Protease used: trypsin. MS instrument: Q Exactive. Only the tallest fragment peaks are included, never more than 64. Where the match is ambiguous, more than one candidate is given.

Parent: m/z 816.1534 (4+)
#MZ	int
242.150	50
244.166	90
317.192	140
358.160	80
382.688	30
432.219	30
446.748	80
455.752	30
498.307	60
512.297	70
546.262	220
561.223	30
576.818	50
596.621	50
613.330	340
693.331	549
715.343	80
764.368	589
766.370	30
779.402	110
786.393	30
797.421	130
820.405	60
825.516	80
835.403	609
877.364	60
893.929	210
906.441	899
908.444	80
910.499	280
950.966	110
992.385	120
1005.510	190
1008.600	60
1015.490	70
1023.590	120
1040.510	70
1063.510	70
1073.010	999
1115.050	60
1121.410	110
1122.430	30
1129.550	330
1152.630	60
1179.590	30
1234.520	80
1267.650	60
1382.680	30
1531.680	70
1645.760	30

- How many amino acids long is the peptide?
  29 residues.

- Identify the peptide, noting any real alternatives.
  1. RVEIDPSLLEDDKEM(+15.99)LEDLVAAAFNDAAR (confidence 0.99)

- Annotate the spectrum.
  242.150 -> int. VAA; 317.192 -> y_3; 358.160 -> int. EID; 382.688 -> y_7++; 432.219 -> y_4; 446.748 -> b_8-H2O++; 455.752 -> b_8++; 498.307 -> b_4; 512.297 -> b_9++; 546.262 -> y_5; 576.818 -> b_10++; 613.330 -> b_5; 693.331 -> y_6; 715.343 -> b_18+++; 764.368 -> y_7; 779.402 -> b_7-H2O; 797.421 -> b_7; 820.405 -> b_14++; 835.403 -> y_8; 893.929 -> b_15++; 906.441 -> y_9; 910.499 -> b_8; 1005.510 -> y_10; 1023.590 -> b_9; 1063.510 -> b_18-H2O++; 1152.630 -> b_10; 1267.650 -> b_11; 1382.680 -> b_12

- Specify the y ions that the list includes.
  y3, y4, y5, y6, y7, y8, y9 and y10.

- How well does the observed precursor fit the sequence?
  Against the calculated m/z of 816.1540, the error is -0.8 ppm.

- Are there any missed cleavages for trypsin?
  2 (after R1 and K13).